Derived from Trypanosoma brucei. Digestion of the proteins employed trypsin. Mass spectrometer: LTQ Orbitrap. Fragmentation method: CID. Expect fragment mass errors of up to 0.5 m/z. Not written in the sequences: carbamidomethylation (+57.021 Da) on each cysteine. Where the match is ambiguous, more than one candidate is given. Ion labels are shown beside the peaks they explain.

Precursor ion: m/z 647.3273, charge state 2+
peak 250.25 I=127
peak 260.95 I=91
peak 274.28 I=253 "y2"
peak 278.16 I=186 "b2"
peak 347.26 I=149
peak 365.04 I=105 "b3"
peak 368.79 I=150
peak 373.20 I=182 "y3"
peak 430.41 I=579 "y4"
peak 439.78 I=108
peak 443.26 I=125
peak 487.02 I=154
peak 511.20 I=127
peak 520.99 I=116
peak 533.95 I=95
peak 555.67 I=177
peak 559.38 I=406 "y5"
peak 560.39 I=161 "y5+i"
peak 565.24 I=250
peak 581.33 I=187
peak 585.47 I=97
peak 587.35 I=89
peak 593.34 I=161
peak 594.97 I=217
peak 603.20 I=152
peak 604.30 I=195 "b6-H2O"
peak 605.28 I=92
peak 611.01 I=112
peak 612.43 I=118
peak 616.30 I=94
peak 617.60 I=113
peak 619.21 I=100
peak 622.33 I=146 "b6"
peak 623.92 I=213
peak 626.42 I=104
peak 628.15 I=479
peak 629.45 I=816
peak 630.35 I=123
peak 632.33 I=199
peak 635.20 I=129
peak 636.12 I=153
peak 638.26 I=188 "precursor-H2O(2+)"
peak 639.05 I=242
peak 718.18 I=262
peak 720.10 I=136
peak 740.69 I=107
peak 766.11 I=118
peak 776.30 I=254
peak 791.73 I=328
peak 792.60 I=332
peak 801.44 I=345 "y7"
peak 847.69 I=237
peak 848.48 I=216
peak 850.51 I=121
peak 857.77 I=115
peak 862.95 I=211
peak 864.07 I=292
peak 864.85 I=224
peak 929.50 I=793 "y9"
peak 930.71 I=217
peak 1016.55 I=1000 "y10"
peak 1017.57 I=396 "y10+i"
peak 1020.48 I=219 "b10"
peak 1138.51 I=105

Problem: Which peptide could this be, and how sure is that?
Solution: NYSGAELEGVVR (99%)

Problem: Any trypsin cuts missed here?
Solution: It has none.

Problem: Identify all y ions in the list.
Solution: y2, y3, y4, y5, y7, y9 and y10.

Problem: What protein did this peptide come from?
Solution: Vesicle-fusing ATPase (TB927.1.1560, Q4GZ63), residues 419 to 430.

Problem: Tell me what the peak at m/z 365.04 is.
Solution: m/z: 365.04 | Ion: b3 | Description: the first 3 residues (NYS), charge 1+